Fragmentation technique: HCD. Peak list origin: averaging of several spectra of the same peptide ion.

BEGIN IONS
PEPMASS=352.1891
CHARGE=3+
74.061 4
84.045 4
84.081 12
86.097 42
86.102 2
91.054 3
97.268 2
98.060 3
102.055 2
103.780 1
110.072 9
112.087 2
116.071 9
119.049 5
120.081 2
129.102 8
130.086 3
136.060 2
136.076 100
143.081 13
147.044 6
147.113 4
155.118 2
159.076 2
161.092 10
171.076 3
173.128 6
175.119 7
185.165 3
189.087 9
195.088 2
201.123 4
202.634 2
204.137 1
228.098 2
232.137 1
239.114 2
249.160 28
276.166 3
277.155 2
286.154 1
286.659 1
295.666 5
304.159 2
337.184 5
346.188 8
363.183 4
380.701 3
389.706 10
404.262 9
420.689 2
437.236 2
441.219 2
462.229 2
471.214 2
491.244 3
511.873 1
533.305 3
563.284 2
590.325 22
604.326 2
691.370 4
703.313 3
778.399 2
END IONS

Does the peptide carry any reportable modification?
No reportable modification.

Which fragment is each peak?
mz,ion
74.061,y1^2+
84.045,E-H2O immonium
84.081,K-NH3 immonium
86.097,L/I immonium
102.055,E immonium
112.087,R-NH3 immonium
129.102,y1-H2O
130.086,y1-NH3
136.076,Y immonium
147.113,y1
159.076,internal TG
161.092,internal ST-CO
171.076,internal ST-H2O
173.128,internal LS-CO
189.087,internal ST
201.123,internal LS
202.634,y3^2+
249.160,a2
277.155,b2
286.659,y5-H2O^2+
295.666,y5^2+
337.184,y6-H2O^2+
346.188,y6^2+
380.701,y7-H2O^2+
389.706,y7^2+
404.262,y3
533.305,y4
590.325,y5
691.370,y6
778.399,y7

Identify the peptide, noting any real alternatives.
YLSTGETRK
Chance of being right: 0.99

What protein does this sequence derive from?
ABC transporter ATP-binding protein ModF (modF, P31060), residues 135 to 143.

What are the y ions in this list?
y1, y3, y4, y5, y6 and y7.